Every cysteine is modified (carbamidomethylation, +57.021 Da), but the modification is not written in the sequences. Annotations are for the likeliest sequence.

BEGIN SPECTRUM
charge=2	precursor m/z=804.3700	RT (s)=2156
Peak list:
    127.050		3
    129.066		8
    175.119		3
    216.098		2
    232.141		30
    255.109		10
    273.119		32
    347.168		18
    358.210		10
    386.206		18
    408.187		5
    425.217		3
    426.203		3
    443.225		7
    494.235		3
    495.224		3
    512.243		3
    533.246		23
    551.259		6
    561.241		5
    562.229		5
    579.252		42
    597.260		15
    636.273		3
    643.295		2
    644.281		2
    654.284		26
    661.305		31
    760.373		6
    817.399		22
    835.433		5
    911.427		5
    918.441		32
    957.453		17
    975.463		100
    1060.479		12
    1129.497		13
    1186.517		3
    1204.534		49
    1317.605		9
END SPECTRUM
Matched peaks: {"175.12": "y1", "232.14": "y2", "347.17": "y3", "533.25": "y4", "661.31": "y5", "760.37": "y6", "817.40": "y7", "918.44": "y8", "975.46": "y9", "216.10": "b2", "386.21": "b4", "643.30": "y5-H2O", "644.28": "y5-NH3", "957.45": "y9-H2O", "358.21": "a4"}
Possible sequences:
1. SQIGSCGTGVQWDGR (fair, 65%)
2. SQGISCGTGVQWDGR (speculative, 25%)
Two adjacent residues could be the other way round.

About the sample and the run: The material is from Homo sapiens. Fragmentation | HCD.